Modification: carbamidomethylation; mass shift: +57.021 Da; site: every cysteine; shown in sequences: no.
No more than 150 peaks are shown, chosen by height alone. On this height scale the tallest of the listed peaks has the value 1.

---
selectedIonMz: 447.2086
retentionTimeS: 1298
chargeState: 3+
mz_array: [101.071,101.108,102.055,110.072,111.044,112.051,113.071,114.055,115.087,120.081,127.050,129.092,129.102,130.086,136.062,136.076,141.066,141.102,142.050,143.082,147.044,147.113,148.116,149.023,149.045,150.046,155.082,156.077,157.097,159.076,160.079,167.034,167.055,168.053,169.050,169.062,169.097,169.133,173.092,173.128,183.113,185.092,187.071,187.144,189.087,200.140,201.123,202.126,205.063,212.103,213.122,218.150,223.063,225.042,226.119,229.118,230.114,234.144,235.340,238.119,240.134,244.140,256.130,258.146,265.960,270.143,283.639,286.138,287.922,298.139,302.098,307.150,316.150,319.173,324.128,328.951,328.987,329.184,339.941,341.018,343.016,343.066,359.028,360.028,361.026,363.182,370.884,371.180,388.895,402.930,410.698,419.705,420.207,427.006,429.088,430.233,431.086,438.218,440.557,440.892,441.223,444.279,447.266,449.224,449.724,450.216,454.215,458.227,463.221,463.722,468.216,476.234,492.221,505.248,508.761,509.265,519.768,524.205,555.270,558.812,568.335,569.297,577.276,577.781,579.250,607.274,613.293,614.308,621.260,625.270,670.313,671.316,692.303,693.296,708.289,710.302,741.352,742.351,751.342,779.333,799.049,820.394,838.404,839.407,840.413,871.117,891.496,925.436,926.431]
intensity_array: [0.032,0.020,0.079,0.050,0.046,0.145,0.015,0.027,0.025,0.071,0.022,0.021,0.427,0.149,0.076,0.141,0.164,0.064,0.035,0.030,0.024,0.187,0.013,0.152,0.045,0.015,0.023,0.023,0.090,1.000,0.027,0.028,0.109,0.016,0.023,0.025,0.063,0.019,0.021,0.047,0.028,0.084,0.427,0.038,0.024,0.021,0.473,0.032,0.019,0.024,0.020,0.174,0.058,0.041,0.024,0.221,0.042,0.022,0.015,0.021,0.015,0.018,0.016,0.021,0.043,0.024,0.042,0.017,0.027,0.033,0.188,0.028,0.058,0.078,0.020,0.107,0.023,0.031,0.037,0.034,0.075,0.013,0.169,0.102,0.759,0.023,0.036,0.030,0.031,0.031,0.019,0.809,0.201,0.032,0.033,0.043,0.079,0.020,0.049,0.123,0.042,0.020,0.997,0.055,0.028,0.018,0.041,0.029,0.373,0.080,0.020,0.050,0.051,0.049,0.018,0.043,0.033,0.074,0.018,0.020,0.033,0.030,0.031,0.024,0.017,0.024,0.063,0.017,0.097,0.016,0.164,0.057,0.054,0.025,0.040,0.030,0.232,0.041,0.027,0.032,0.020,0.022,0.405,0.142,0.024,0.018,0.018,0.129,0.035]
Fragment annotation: 147.113 is y1; 218.150 is y2; 476.234 is y4; 613.293 is y5; 307.150 is y5^2; 741.352 is y7; 371.180 is y7^2; 838.404 is y8; 419.705 is y8^2; 925.436 is y9; 463.221 is y9^2; 519.768 is y10^2; 577.276 is y11^2; 187.071 is b2; 302.098 is b3; 129.102 is y1-18; 130.086 is y1-17; 200.140 is y2-18; 201.123 is y2-17; 329.184 is y3-18; 458.227 is y4-18; 820.394 is y8-18; 410.698 is y8-18^2; 454.215 is y9-18^2; 169.062 is b2-18; 159.076 is a2; 670.313 is prec^2; 141.102 is PA-28 internal; 157.097 is SP-28 internal; 169.097 is PA internal; 185.092 is SP internal; 226.119 is PAG internal; 229.118 is DL internal; 238.119 is SPA-18 internal; 256.130 is SPA internal; 298.139 is DLS-18 internal; 316.150 is DLS internal; 324.128 is GHE internal; 492.221 is PAGHE internal; 621.260 is PAGHEE internal; 101.108 is imm K; 102.055 is imm E; 110.072 is imm H; 148.116 is y1 M+1; 160.079 is a2 M+1; 202.126 is y2-17 M+1; 420.207 is y8^2 M+1; 463.722 is y9^2 M+1; 577.781 is y11^2 M+1; 742.351 is y7 M+1; 839.407 is y8 M+1; 840.413 is y8 M+2
Possible peptides:
1) DADLSPAGHEEAK: 99%
Calculated monoisotopic mass: 1338.6052 Da; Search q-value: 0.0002; Neutral mass: 1338.604 Da

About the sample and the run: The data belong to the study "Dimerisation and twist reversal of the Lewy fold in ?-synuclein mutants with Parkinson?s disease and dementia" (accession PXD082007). The biological source of the sample is Homo sapiens. The sample: material: brain; extract: sarkosyl-insoluble fraction; method: label-free LC-MS/MS, Q Exactive Plus. The digestion used trypsin. Dissociation method: HCD.